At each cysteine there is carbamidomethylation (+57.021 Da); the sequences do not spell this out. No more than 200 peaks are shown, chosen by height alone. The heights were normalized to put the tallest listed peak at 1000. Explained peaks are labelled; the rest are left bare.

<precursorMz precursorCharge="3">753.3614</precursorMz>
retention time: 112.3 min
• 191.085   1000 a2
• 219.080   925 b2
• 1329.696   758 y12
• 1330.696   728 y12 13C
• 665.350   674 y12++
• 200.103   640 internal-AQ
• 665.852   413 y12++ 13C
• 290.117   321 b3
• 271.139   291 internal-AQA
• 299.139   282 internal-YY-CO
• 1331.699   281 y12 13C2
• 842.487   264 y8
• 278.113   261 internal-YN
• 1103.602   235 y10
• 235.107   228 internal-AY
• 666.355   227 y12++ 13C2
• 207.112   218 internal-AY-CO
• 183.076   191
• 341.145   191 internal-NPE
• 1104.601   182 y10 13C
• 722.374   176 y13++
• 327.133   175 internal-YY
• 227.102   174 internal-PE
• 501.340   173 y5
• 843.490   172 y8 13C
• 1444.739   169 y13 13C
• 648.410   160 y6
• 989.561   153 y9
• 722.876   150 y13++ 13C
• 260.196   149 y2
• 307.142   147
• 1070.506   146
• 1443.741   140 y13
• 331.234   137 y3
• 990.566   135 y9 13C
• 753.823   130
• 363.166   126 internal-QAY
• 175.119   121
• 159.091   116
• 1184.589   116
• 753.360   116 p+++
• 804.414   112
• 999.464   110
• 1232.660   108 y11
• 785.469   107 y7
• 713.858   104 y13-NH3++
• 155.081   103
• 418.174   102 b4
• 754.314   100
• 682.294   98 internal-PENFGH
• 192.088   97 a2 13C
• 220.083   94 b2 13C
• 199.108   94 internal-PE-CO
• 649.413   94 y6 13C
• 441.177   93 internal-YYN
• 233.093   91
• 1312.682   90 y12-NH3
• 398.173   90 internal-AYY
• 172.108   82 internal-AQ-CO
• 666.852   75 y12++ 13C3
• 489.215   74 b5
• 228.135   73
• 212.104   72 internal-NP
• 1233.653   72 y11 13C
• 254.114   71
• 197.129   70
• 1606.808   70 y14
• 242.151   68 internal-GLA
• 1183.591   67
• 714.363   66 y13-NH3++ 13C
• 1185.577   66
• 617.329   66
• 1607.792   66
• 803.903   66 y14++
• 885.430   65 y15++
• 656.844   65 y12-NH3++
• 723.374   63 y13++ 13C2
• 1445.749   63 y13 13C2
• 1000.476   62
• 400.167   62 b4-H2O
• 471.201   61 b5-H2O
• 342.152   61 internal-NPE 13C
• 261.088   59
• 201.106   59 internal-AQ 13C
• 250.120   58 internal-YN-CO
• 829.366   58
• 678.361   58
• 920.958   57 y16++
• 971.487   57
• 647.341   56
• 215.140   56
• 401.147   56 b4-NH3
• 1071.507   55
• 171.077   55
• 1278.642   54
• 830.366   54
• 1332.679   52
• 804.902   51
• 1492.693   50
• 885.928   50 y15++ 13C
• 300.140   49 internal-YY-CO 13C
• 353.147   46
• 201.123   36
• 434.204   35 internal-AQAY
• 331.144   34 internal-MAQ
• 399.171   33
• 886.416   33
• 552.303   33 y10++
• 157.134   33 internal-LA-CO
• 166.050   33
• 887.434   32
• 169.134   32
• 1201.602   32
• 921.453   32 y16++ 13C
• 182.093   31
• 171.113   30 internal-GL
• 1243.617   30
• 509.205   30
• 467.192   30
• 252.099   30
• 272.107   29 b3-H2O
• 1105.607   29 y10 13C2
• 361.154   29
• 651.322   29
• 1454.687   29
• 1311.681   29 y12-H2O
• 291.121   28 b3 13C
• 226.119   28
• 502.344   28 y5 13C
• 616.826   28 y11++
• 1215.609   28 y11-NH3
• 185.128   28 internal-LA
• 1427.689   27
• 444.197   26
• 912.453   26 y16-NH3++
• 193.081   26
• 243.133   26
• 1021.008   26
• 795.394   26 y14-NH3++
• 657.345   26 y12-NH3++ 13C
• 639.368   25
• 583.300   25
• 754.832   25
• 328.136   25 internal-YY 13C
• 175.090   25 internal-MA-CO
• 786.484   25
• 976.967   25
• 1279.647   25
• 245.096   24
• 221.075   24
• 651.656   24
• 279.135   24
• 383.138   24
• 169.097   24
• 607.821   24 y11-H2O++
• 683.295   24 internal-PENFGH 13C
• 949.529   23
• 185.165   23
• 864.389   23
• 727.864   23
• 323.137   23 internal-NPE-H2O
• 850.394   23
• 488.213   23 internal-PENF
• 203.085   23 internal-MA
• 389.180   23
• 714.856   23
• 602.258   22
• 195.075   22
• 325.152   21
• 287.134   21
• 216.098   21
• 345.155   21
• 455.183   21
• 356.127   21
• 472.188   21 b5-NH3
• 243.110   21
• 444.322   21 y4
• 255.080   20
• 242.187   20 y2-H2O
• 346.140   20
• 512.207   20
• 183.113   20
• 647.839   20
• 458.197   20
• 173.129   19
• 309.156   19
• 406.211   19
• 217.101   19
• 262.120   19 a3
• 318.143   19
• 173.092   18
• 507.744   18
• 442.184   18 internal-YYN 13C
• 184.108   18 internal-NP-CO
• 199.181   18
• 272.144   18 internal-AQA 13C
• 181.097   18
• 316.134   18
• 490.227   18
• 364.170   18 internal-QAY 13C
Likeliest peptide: SMAQAYYNPENFGHFGLALK
Reliability: 0.99
Mods: none
Backbone bonds with an ion: 17 of 19
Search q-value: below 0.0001
Protein match: Ribonuclease R (rnr, Q5LN82)
Neutral mass: 2257.062 Da
Residues whose order the peaks leave open: S1-M2, L19-K20

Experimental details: The study's record names Alteromonas macleodii and Ruegeria pomeroyi DSS-3. Recorded for this sample: strain: DSS-3; material: cells; medium: acetate. Digestion was done with trypsin. Instrument = Orbitrap Fusion.